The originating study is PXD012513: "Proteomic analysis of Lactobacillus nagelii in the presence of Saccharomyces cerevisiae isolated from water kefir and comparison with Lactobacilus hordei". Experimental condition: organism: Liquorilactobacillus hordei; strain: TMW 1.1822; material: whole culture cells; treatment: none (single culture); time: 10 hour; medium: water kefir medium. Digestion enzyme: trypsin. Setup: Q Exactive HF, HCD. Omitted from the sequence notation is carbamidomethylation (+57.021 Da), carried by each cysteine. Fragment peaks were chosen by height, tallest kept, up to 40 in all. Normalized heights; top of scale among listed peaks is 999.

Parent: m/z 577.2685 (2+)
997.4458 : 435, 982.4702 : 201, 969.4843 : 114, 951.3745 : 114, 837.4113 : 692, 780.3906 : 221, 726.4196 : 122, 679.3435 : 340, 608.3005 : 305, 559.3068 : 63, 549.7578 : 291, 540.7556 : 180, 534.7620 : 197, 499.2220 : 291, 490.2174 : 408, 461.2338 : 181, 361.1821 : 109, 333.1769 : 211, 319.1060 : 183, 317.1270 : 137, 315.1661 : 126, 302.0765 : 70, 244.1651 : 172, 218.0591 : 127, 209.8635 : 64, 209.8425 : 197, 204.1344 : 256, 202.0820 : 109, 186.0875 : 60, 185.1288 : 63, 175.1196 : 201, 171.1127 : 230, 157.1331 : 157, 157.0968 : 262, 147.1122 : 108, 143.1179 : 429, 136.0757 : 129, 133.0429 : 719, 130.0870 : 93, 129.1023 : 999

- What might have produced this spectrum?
  1. GVCGTAFQEGK (99%)

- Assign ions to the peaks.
  129.1023 -> a2, 130.0870 -> y1-NH3, 133.0429 -> imm C(cam), 147.1122 -> y1, 157.0968 -> b2, 204.1344 -> y2, 218.0591 -> int(CG), 315.1661 -> y3-H2O, 317.1270 -> b3, 319.1060 -> int(CGT), 333.1769 -> y3, 461.2338 -> y4, 490.2174 -> y9-H2O 2+, 499.2220 -> y9 2+, 608.3005 -> y5, 679.3435 -> y6, 780.3906 -> y7, 837.4113 -> y8, 997.4458 -> y9